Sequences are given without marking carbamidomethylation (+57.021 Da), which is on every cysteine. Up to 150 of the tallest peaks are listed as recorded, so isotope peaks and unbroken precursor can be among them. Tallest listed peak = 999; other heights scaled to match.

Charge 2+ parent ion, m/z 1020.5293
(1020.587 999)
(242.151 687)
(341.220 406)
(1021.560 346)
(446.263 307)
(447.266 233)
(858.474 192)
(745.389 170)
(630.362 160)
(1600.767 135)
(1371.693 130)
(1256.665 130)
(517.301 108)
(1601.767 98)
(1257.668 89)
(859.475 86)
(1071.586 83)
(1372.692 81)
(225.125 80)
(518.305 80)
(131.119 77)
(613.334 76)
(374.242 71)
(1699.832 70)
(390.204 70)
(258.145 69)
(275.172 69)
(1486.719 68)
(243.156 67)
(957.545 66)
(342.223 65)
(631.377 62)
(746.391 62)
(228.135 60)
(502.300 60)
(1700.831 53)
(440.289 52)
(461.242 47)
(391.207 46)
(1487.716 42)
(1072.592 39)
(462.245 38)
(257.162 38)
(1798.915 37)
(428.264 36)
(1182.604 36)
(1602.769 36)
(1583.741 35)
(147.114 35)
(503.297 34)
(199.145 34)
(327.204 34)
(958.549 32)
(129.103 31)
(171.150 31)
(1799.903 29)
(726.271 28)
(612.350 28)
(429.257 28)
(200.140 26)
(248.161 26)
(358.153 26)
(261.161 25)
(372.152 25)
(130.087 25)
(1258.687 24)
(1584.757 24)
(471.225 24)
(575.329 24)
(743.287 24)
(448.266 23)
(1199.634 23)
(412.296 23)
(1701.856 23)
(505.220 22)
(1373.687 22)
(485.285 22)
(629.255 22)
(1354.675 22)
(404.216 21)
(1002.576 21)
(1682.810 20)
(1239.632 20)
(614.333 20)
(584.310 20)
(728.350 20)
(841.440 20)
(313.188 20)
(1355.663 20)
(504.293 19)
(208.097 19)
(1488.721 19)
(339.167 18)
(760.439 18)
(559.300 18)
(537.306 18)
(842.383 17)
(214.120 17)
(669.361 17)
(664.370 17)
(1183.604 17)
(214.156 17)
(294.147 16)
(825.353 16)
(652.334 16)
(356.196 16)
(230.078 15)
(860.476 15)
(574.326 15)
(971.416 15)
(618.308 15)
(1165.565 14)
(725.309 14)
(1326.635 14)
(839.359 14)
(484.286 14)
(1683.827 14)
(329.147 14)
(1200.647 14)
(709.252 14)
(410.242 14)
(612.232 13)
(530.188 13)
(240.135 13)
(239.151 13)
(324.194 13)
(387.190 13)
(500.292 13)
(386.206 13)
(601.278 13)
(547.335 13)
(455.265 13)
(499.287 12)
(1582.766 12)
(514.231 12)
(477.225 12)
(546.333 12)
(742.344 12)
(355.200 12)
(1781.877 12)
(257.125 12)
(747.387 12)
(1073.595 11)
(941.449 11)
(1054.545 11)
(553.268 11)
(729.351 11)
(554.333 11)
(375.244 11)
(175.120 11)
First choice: IQVVNDN[Deamidated]GQNVLDQQVQK
Chance of being right: 99%
Other contenders: -
Modifications: deamidation on N7
Chemical formula: C85H142N26O32
Monoisotopic mass: 2039.0283 Da
Error: +7.7 ppm
Matched intensity: 56%
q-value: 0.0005
Measured neutral mass: 2039.044 Da
Order not shown by the fragments: I1-Q2
Ion assignments: 147.11 is y1, 275.17 is y2, 374.24 is y3, 502.30 is y4, 630.36 is y5, 745.39 is y6, 858.47 is y7, 957.55 is y8, 1071.59 is y9, 1199.63 is y10, 1256.67 is y11, 1371.69 is y12, 1486.72 is y13, 1600.77 is y14, 1699.83 is y15, 1798.92 is y16, 242.15 is b2, 341.22 is b3, 440.29 is b4, 554.33 is b5, 669.36 is b6, 129.10 is y1-H2O, 130.09 is y1-NH3, 257.16 is y2-H2O, 258.15 is y2-NH3, 613.33 is y5-NH3, 841.44 is y7-NH3, 1239.63 is y11-NH3, 1354.68 is y12-NH3, 1582.77 is y14-H2O, 1583.74 is y14-NH3, 1682.81 is y15-NH3, 1781.88 is y16-NH3, 225.13 is b2-NH3, 324.19 is b3-NH3, 537.31 is b5-NH3, 652.33 is b6-NH3, 1165.57 is b11-NH3, 214.16 is a2, 412.30 is a4, 171.15 is internal VV-CO, 199.15 is internal VV, 200.14 is internal QV-CO, 214.12 is internal VN, 228.14 is internal QV, 230.08 is internal ND, 257.13 is internal QQ, 313.19 is internal VVN, 327.20 is internal QVV, 329.15 is internal VND, 356.20 is internal QQV, 372.15 is internal DQQ, 455.27 is internal QNVL, 471.23 is internal DQQV, 243.16 is b2 13C, 342.22 is b3 13C, 375.24 is y3 13C, 614.33 is y5-NH3 13C, 746.39 is y6 13C, 859.48 is y7 13C, 860.48 is y7 13C2, 958.55 is y8 13C, 1072.59 is y9 13C, 1073.60 is y9 13C2, 1200.65 is y10 13C, 1257.67 is y11 13C, 1372.69 is y12 13C, 1373.69 is y12 13C2, 1487.72 is y13 13C, 1488.72 is y13 13C2, 1584.76 is y14-NH3 13C, 1601.77 is y14 13C, 1602.77 is y14 13C2, 1683.83 is y15-NH3 13C, 1700.83 is y15 13C

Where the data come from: Sample from Arabidopsis thaliana. The sample: strain: Col-0; genotype: wild type; material: seedlings (cotyledons); treatment: lincomycin; time: 6 days after sowing; extract: soluble protein fraction. Proteins were proteolysed with trypsin. The data come from Q Exactive.